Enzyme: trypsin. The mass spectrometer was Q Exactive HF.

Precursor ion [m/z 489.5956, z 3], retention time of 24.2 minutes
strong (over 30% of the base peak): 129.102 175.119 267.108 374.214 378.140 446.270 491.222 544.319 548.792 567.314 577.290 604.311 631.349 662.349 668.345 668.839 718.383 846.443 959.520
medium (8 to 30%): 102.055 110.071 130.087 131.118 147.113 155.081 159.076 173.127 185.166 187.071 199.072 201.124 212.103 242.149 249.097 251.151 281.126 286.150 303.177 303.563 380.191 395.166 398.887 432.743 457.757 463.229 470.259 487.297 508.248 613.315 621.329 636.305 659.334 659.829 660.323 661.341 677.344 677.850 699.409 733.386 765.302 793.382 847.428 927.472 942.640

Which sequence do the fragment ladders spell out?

The 3+ precursor ion, m/z 489.5956, has neutral mass 1465.765 Da.

Reading the y ions from the C-terminus, with water plus a proton (19.018) as the start:
y1 175.119: +156.101 = R
y2 303.177: +128.058 = Q
y3 374.214: +71.037 = A
y4 487.297: +113.083 = L/I
y5 544.319: +57.022 = G
y6 631.349: +87.030 = S
y7 718.383: +87.034 = S
y8 846.443: +128.060 = Q
y9 959.520: +113.077 = L/I
Subtracting the last y ion from MH+: 507.25 = residues not identified by this step

From the N-terminus, the b series, with one proton (1.007) as its origin:
b2 242.149: +241.142 = a mass that would fit L/I + Q
b4 508.248: +266.099 = a mass that would fit E + H
b5 621.329: +113.081 = L/I

Combined: [gap 241.142][gap 266.099]LQSSGLAQR. These steps give only the mass of each gap. Each L may be isoleucine.

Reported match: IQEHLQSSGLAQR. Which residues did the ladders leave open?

- IQ: calculated 241.143, observed 241.142
- EH: calculated 266.102, observed 266.099
The whole peptide comes to 1465.764 Da, against 1465.765 measured.

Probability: 99%
Labelled peaks:
102.055,imm. E
110.071,imm. H
175.119,y1
242.149,b2
249.097,EH-H2O internal
251.151,HL internal
267.108,EH internal
286.150,y2-NH3
303.177,y2
374.214,y3
380.191,EHL internal
395.166,QEH internal
487.297,y4
491.222,b4-NH3
508.248,b4
544.319,y5
548.792,y10^2
604.311,b5-NH3
613.315,y11^2
621.329,b5
631.349,y6
668.345,y12-H2O^2
668.839,y12-NH3^2
677.344,y12^2
677.850,y12^2 isotope
718.383,y7
846.443,y8
959.520,y9